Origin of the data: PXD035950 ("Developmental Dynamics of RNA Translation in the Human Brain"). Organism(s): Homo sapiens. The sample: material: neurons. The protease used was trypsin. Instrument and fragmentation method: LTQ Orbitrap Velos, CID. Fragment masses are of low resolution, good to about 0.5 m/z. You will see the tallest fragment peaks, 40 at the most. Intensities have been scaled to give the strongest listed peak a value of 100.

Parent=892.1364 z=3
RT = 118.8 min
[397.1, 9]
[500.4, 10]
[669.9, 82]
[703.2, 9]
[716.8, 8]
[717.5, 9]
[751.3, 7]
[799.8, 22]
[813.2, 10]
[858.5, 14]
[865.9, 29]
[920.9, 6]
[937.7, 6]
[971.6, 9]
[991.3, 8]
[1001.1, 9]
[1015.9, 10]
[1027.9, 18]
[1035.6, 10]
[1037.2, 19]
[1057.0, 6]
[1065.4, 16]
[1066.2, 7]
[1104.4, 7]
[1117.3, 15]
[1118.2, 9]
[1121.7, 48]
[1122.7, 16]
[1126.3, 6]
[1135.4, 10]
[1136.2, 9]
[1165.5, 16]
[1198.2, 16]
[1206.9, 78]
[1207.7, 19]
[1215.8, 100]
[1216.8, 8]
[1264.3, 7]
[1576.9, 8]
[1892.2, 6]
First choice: EIYPYVIQELRPTLNELGISTPE (confidence 0.99)
Chemical formula: C122H192N28O39 | Calculated mass: 2673.3901 Da | Error: -1.0 ppm | Share of listed intensity explained: 46% | Bonds covered: 7 of 22 | From protein: Cytochrome c oxidase subunit 5A, mitochondrial (COX5A, P20674) | Residues: 121-143 | Measured neutral mass: 2673.387 Da | Specificity: one end was not made by the enzyme | Order not shown by the fragments: E1-R11, T13-L14, N15-G18, P22-E23
Fragment ions:
b11(2+): 703.2
b12(2+): 751.3
b14(2+): 858.5
b17-H2O(2+) or b17-NH3(2+): 1027.9
b18(2+): 1065.4
b19(2+): 1121.7
y20-H2O(2+): 1126.3
y20(2+) or b9: 1135.4
b20(2+): 1165.5
b21-H2O(2+): 1206.9
b21(2+): 1215.8
y17-H2O: 1892.2